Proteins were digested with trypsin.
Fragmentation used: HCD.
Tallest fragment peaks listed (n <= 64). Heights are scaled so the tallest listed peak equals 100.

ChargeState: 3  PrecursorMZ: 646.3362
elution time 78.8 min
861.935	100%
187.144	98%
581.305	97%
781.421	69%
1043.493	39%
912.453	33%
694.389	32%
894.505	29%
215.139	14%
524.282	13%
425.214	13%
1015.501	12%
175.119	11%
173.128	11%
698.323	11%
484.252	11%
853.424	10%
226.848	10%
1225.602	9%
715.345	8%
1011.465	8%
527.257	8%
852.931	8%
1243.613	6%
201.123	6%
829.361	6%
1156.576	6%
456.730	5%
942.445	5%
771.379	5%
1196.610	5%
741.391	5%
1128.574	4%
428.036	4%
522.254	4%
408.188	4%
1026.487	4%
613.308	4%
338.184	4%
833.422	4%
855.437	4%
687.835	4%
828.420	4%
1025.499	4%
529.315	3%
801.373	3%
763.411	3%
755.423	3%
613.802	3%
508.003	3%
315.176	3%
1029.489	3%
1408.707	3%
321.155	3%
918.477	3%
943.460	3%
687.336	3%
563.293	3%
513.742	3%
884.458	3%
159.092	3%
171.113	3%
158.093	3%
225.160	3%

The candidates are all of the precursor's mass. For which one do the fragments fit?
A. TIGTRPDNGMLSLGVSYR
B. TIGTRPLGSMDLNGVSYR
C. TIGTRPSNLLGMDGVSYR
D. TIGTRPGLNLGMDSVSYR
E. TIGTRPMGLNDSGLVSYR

Candidate A: TIGTRPDNGMLSLGVSYR. Ion matches (b and y): 22 for A, 11 for B, 11 for C, 10 for D and 14 for E.

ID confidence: 0.99
Fragment assignments: 158.093: y1-17 | 171.113: int(IG) | 173.128: int(LS-28) | 175.119: y1 | 187.144: a2 | 201.123: int(LS) | 215.139: b2 | 315.176: int(GTR) | 321.155: y2-17 | 338.184: y2 | 408.188: y3-17 | 425.214: y3 | 456.730: b9^2 | 513.742: b10-17^2 | 522.254: b10^2 | 524.282: y4 | 529.315: b5 | 563.293: y5-18 | 581.305: y5 | 613.308: b12-18^2 | 613.802: b12-17^2 | 694.389: y6 | 741.391: b7 | 763.411: y7-18 | 781.421: y7 | 833.422: y15^2 | 852.931: y16-18^2 | 853.424: y16-17^2 | 855.437: b8 | 861.935: y16^2 | 884.458: a9 | 894.505: y8 | 912.453: b9 | 918.477: y17^2 | 1015.501: a10 | 1043.493: b10 | 1156.576: b11 | 1196.610: y11 | 1225.602: b12-18 | 1243.613: b12